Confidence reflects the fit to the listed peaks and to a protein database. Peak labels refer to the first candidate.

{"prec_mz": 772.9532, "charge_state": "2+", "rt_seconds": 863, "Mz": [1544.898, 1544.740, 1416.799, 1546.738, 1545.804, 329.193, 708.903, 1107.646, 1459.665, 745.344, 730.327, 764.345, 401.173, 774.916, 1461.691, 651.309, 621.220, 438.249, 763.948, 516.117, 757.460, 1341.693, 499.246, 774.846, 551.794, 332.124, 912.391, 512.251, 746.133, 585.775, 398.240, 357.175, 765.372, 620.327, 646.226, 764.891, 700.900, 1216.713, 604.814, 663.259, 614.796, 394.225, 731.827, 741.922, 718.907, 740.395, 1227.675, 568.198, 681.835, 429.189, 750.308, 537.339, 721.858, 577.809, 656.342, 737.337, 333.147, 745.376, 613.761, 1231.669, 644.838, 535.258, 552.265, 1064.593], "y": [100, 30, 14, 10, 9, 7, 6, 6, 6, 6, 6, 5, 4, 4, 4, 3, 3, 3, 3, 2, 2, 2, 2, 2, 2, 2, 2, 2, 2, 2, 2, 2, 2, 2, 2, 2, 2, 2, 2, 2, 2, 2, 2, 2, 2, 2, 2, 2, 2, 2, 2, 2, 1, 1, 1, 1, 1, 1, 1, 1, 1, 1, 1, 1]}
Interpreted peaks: 329.193 y3, 438.249 b4, 708.903 y14²⁺, 763.948 p-H2O²⁺, 1107.646 y11, 1216.713 b12, 1416.799 y14, 1544.898 p
Call: KHATPVVLVVGDPGR
Confidence: possible, 60%

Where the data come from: Digest: trypsin. Which instrument? timsTOF Pro.